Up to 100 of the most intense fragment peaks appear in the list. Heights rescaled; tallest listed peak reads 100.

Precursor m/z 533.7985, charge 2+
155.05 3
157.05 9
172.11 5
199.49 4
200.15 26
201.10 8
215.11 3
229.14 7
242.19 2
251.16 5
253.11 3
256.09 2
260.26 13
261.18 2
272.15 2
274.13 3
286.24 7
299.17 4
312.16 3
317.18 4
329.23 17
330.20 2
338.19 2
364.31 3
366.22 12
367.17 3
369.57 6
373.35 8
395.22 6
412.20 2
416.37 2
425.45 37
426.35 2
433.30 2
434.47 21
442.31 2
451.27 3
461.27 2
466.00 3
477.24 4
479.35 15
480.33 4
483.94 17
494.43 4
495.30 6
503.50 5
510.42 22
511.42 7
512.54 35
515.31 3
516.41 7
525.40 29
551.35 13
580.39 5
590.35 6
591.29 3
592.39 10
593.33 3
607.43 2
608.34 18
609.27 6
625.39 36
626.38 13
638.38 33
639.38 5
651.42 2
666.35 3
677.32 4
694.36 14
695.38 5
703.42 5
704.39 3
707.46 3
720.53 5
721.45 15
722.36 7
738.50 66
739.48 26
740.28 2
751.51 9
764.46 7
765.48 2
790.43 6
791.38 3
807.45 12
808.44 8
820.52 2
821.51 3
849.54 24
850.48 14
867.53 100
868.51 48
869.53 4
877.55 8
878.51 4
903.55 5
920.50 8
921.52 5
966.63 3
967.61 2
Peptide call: (+43.01)-GVELDHLIK
Estimated probability: 70%
Neutral mass: 1065.582 Da
Peak labels: 172.11 [a2]; 200.15 [b2]; 242.19 [y2-18]; 260.26 [y2]; 329.23 [b3]; 373.35 [y3]; 425.45 [y7-18^2]; 434.47 [y7^2]; 442.31 [b4]; 483.94 [y8^2]; 510.42 [y4]; 511.42 [y4 isotope]; 607.43 [y5-18]; 608.34 [y5-17]; 609.27 [y5-17 isotope]; 625.39 [y5]; 626.38 [y5 isotope]; 694.36 [b6]; 695.38 [b6 isotope]; 720.53 [y6-18]; 721.45 [y6-17]; 722.36 [y6-17 isotope]; 738.50 [y6]; 739.48 [y6 isotope]; 807.45 [b7]; 808.44 [b7 isotope]; 849.54 [y7-18]; 867.53 [y7]; 868.51 [y7 isotope]; 920.50 [b8]; 921.52 [b8 isotope]; 966.63 [y8]; 967.61 [y8 isotope]

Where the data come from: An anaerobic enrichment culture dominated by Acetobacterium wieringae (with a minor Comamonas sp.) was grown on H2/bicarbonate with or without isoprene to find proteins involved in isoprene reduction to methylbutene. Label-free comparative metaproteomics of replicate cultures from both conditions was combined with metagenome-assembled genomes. Sample conditions: organism: enrichment culture (Acetobacterium wieringae and Comamonas sp.); material: cells; medium: H2/bicarbonate minimal medium; treatment: no isoprene; time: 10 days. Digestion of the proteins employed trypsin. Note that the data were acquired on Orbitrap Fusion Lumos with HCD fragmentation. Fragments were measured at unit resolution, so match them within 0.5 m/z.